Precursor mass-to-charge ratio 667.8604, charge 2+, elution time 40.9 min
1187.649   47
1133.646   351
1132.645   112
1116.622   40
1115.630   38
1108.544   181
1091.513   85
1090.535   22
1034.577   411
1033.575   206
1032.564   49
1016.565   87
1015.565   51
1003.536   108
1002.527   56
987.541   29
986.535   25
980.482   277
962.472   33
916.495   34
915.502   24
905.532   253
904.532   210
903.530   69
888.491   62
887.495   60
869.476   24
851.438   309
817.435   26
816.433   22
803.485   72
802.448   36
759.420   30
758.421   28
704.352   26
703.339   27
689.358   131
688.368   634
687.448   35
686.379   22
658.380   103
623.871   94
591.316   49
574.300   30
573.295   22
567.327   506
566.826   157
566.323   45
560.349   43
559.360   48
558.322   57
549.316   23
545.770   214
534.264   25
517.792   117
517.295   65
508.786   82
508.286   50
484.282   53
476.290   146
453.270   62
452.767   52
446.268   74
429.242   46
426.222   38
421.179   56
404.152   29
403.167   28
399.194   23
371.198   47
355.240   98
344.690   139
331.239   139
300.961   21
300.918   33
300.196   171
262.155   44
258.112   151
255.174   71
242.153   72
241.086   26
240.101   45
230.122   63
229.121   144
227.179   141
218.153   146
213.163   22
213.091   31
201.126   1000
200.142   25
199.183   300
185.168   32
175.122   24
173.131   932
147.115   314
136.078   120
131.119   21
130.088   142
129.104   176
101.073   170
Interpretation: LLQEYPDTISR
Reliability: secure, 99%
Mods: none
Elemental formula: C59H95N15O20
Precursor mass error: +13.8 ppm
Share of listed intensity explained: 28%
Backbone bonds with an ion: 8 of 10
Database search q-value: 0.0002
Protein's organism: Carnobacterium divergens
What each peak is: 175.122 = y1, 262.155 = y2, 476.290 = y4, 591.316 = y5, 688.368 = y6, 344.690 = y6(2+), 851.438 = y7, 426.222 = y7(2+), 980.482 = y8, 1108.544 = y9, 227.179 = b2, 355.240 = b3, 484.282 = b4, 962.472 = y8-18, 1090.535 = y9-18, 1091.513 = y9-17, 545.770 = y9-18(2+), 199.183 = a2, 371.198 = internal-LQE, 403.167 = internal-QEY-18, 421.179 = internal-QEY, 534.264 = internal-LQEY, 101.073 = Imm-Q, 136.078 = Imm-Y
Likely also present: SLVETDKIDLAK [z=2] - 147.115 = y1, 201.126 = b2, 218.153 = y2, 300.196 = b3, 331.239 = y3, 429.242 = b4, 446.268 = y4, 687.448 = y6, 903.530 = y8

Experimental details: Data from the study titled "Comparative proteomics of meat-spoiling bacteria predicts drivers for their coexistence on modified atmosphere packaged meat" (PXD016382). Conditions of this sample: material: bacterial cells; medium: meat simulation medium; time: exponential growth phase. The digest was prepared with trypsin. Spectra from Q Exactive HF-X, fragmentation method HCD.